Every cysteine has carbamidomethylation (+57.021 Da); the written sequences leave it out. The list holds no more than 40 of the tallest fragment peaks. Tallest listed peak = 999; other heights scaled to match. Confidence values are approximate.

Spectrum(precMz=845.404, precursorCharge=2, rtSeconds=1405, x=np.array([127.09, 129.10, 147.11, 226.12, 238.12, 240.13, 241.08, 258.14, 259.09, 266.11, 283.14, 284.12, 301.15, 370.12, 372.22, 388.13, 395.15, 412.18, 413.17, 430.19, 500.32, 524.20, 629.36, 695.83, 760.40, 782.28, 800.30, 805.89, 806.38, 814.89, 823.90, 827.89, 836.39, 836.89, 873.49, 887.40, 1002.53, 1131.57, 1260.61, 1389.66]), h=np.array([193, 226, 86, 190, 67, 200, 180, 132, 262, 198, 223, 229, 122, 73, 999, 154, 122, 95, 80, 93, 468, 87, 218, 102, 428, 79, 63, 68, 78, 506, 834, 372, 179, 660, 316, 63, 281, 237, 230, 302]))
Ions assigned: y1 = 147.11, y3 = 372.22, y4 = 500.32, y5 = 629.36, y6 = 760.40, y7 = 873.49, y8 = 1002.53, y9 = 1131.57, y10 = 1260.61, y11 = 1389.66, b2 = 301.15, b3 = 430.19, y1-H2O = 129.10, y2-NH3 = 258.14, b2-H2O = 283.14, b2-NH3 = 284.12, b3-H2O = 412.18, b3-NH3 = 413.17, b6-NH3 = 800.30, parent-H2O 2+ = 836.39, parent-NH3 2+ = 836.89, internal-PQ = 226.12, internal-EE-H2O = 241.08, internal-EE = 259.09, internal-EEE-H2O = 370.12, internal-EEE = 388.13
Interpretation: [Carbamyl]-EKEEEELMEKPQK
Confidence: 99%
Elemental formula: C70H116N18O28S
Calculated mass: 1688.7927 Da
Explained intensity: 69%
Taxon: Homo sapiens
Residues whose order the peaks leave open: E1-K2, P11-Q12

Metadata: Material from Homo sapiens was analysed. Sample details: strain: LoVo. The protease here was trypsin. Method used for fragmentation: HCD.